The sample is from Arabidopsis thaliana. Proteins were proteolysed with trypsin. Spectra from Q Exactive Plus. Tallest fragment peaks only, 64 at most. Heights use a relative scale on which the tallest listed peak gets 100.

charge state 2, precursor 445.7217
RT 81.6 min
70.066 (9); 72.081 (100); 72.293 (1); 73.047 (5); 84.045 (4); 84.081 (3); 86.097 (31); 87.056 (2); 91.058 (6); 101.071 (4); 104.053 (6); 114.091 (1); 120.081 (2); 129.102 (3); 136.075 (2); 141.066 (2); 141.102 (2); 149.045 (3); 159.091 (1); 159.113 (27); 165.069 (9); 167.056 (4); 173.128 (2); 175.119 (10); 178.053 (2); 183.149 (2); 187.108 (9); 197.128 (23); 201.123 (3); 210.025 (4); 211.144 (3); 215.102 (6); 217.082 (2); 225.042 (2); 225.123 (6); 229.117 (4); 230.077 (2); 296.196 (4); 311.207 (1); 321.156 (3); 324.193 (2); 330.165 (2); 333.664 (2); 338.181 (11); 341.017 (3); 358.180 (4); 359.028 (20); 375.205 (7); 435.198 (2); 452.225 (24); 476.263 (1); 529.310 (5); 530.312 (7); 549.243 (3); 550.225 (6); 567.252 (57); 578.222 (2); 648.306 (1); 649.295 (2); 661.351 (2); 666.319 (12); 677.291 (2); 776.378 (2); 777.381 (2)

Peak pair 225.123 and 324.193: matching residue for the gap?
With a residue mass of 99.068, valine (V) matches the gap of 99.070.

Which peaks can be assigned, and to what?
y1 +R 175.119, y2 +Y 338.181, y3 +N 452.225, y4 +D 567.252, y5 +V 666.319, y5^2+ 333.664, b2 +[Gln->pyro-Glu]-QL 225.123, b3 +V 324.193, y2-NH3 321.156, y3-NH3 435.198, y4-H2O 549.243, y4-NH3 550.225, y5-H2O 648.306, y5-NH3 649.295, a1 84.045, a2 197.128, a3 296.196, int VD-CO 187.108, int VD 215.102, int DN 230.077, imm. V 72.081, imm. L/I 86.097, imm. N 87.056, imm. Q 101.071, imm. Y 136.075

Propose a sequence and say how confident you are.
{"[Gln->pyro-Glu]-QLVDNYR": "99%"}

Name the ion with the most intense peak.
The annotation at m/z 72.081 is imm. V, which stands for the immonium ion of valine.

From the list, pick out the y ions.
y1, y2, y3, y4 and y5.

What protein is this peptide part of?
Protein argonaute 1 (AGO1, O04379), residues 231 to 237 (shared; other genes: 2).